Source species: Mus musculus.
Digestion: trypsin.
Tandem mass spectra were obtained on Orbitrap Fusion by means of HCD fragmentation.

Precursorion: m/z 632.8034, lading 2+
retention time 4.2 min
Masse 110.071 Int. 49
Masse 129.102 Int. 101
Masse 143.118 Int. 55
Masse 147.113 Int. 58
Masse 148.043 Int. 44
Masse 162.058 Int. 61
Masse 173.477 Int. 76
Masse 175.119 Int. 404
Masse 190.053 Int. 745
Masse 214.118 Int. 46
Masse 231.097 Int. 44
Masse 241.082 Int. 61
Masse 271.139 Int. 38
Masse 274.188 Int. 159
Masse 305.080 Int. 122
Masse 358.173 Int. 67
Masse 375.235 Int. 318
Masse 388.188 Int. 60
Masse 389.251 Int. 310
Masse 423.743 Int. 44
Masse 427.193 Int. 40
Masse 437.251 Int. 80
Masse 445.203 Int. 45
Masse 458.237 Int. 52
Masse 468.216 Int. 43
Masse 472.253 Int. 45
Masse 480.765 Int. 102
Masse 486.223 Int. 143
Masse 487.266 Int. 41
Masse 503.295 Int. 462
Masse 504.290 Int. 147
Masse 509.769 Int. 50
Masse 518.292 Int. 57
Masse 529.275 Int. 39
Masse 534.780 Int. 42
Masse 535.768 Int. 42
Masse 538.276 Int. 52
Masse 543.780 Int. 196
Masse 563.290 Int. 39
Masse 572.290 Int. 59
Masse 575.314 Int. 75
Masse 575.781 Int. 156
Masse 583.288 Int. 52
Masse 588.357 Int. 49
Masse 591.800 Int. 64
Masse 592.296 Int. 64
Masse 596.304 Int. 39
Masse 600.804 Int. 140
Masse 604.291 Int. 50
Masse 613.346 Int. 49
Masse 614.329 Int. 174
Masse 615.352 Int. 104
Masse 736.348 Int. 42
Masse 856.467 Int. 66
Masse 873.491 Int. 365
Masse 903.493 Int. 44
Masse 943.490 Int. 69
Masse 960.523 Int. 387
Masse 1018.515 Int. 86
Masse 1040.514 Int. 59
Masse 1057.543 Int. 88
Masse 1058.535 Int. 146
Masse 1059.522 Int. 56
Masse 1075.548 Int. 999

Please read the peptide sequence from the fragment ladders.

The precursor ion (m/z 632.8034, charge 2+) has a neutral mass of 1263.592 Da.

With water plus a proton (19.018) as the starting point, the y ladder from the C-terminus reads:
y1 175.119: +156.101 = R
y2 274.188: +99.069 = V
y3 375.235: +101.047 = T
y4 503.295: +128.060 = Q
y(n) 873.491: +370.196 = a gap (residues unknown)
y(n) 960.523: +87.032 = S
y(n) 1075.548: +115.025 = D
Between the last y ion and the whole peptide (MH+): 189.05 = M(+15.99) with the terminal +42.01

b ladder (N-terminus first), start = proton (1.007):
b1 190.053: +189.046 = M(+15.99) with the terminal +42.01
b2 305.080: +115.027 = D

Putting the steps together: (ac)-M(ox)DS{370.196}QTVR. This is not a full sequence.

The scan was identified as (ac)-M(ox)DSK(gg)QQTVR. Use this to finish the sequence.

- K(gg)Q: calculated 370.196, observed 370.196
The peptide's calculated mass is 1263.588 Da.

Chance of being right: 99%
Assignments: 162.058 [a1], 175.119 [y1], 190.053 [b1], 241.082 [b2-64], 274.188 [y2], 305.080 [b2], 358.173 [int QQT], 375.235 [y3], 427.193 [int DSK(gg)-18], 437.251 [y6^2], 445.203 [int DSK(gg)], 458.237 [int SK(gg)Q], 472.253 [y7-17^2], 480.765 [y7^2], 503.295 [y4], 529.275 [y8-18^2], 538.276 [y8^2], 600.804 [p-64^2], 613.346 [y5-18], 614.329 [y5-17], 856.467 [y6-17], 873.491 [y6], 943.490 [y7-17], 960.523 [y7], 1057.543 [y8-18], 1075.548 [y8]